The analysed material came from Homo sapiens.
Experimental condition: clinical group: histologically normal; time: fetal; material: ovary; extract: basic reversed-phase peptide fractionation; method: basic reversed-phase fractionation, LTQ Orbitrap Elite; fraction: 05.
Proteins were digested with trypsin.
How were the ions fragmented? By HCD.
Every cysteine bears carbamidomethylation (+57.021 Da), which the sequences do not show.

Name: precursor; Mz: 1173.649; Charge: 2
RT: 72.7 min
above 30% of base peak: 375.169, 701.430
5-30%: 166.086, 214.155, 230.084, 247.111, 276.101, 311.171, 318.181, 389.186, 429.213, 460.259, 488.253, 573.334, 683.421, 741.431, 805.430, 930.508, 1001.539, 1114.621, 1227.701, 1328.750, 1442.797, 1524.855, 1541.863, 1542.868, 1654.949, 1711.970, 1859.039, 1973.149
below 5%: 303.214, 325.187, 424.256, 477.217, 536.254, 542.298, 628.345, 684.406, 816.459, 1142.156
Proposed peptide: VM(ox)QLFGLVNTLLANDPTSLRK (confidence 99%)
Elemental formula: C104H176N28O31S
Calculated monoisotopic mass: 2345.2777 Da
Protein's organism: Homo sapiens
Neutral mass: 2345.283 Da
Residues the ladder does not order: V1-M2, P16-L19, R20-K21
Annotation: 303.214 (y2+); 701.430 (y6+); 816.459 (y7+); 930.508 (y8+); 1001.539 (y9+); 1114.621 (y10+); 1227.701 (y11+); 1328.750 (y12+); 1442.797 (y13+); 1541.863 (y14+); 1654.949 (y15+); 1711.970 (y16+); 1859.039 (y17+); 247.111 (b2+); 375.169 (b3+); 488.253 (b4+); 805.430 (b7+); 683.421 (y6-H2O+); 684.406 (y6-NH3+); 311.171 (b3-CH4SO+); 424.256 (b4-CH4SO+); 628.345 (b6-CH4SO+); 741.431 (b7-CH4SO+); 460.259 (a4+); 276.101 (M(ox)Q internal); 318.181 (LFG internal); 389.186 (M(ox)QL internal); 536.254 (M(ox)QLF internal); 1542.868 (y14+ isotope)